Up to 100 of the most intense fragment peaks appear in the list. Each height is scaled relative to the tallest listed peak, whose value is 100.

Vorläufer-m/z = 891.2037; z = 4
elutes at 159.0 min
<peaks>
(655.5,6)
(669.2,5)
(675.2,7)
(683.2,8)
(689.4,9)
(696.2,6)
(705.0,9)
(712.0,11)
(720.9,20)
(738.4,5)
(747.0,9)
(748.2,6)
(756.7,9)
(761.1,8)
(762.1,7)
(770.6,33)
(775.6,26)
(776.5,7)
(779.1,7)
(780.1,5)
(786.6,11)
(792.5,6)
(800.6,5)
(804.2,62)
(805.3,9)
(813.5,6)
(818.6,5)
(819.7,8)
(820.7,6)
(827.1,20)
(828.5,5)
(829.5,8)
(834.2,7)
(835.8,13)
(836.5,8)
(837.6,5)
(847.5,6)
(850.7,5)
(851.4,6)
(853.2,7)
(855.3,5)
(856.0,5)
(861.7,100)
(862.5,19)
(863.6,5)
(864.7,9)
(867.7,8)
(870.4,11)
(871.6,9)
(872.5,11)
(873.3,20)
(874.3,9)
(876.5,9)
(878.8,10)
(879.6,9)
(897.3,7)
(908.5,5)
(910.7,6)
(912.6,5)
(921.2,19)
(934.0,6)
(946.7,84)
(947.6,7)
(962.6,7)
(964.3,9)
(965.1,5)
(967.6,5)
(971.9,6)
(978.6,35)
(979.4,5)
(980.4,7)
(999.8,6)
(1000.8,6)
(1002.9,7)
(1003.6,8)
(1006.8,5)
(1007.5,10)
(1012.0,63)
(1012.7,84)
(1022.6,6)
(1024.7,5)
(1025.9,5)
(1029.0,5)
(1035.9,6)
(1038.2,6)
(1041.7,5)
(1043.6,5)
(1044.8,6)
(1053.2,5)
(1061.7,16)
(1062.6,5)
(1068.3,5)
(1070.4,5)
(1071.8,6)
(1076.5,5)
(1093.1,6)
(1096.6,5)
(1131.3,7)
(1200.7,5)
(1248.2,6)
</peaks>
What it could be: {"VLHIAEEVMSDDTVMVADGGDFVATAAYILRPR": "90%"}
PTMs: none | Molecular formula: C156H249N41O50S2 | Calculated mass: 3560.7643 Da | Precursor error: +6.0 ppm | Explained intensity: 42% | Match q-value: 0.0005 | Order taken from the database: V1-E7, V8-T13, V16-A17, F22-R33
Annotated peaks: 689.4 [y12^2]; 720.9 [b13^2]; 747.0 [y13^2]; 770.6 [b14^2]; 775.6 [y14^2]; 792.5 [b7]; 804.2 [y15^2]; 861.7 [y16^2]; 870.4 [y7-H2O]; 876.5 [b16-H2O^2]; 921.2 [b17^2]; 946.7 [y18^2]; 978.6 [b18^2]; 1012.0 [y19^2]; 1061.7 [y20^2]

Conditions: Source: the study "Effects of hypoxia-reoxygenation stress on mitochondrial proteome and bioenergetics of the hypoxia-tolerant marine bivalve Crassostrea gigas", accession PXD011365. Sample origin: Magallana gigas. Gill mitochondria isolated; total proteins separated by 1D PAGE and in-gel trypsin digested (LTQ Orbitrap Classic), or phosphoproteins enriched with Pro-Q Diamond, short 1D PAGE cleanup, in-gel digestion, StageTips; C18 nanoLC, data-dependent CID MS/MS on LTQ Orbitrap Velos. The sample: material: gill mitochondria; extract: phosphoprotein-enriched mitochondrial proteins. Proteins were proteolysed with trypsin. Spectra were acquired by CID fragmentation. Fragment m/z values are accurate only to about 0.5.